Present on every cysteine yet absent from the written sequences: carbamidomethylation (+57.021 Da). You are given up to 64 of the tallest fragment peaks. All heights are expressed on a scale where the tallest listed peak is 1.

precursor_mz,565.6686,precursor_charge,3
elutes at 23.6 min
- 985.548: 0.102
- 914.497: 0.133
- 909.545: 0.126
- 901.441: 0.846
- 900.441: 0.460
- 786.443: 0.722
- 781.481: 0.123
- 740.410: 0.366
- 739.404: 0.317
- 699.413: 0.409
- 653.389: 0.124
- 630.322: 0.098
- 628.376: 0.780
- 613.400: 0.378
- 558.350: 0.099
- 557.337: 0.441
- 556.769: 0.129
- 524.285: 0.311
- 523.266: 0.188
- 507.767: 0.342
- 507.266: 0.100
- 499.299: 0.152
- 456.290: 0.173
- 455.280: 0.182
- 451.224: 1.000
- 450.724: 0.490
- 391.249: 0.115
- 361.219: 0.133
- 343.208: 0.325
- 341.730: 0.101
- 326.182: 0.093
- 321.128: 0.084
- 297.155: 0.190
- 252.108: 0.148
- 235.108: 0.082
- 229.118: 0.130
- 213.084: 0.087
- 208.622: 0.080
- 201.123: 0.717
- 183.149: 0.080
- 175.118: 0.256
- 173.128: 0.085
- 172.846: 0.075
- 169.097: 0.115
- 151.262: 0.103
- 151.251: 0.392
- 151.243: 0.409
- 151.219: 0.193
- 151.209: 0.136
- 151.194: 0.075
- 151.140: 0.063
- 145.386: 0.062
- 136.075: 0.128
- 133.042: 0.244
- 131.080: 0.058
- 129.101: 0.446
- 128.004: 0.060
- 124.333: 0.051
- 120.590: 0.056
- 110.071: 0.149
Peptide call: KAKTALPAQSAATLPAR (0.99)
PTMs: none; Chemical formula: C74H131N23O22; Precursor error: +0.0 ppm; Bond coverage: 10 of 16; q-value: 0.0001; Species: Homo sapiens; Measured neutral mass: 1693.984 Da
Explained peaks: y1 at 175.118 | y3 at 343.208 | y4 at 456.290 | y5 at 557.337 | y6 at 628.376 | y7 at 699.413 | y8 at 786.443 | y9 at 914.497 | y10 at 985.548 | b6 at 613.400 | b8 at 781.481 | b8++ at 391.249 | b9 at 909.545 | b9++ at 455.280 | y3-NH3 at 326.182 | internal-PAQ at 297.155

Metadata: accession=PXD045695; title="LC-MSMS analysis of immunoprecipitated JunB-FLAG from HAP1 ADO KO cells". The biological source of the sample is Homo sapiens. Sample details: strain: HAP1; material: cells; genotype: ADO knockout, transfected with JUNB-FLAG plasmid; health: chronic myelogenous leukemia derived cell line; treatment: non-targeting control siRNA; dose: 25 nM siRNA; medium: IMDM; extract: JUNB-FLAG immunoprecipitation (Flag-Trap), Arg-C digest. Instrument and fragmentation method: Orbitrap Eclipse, HCD.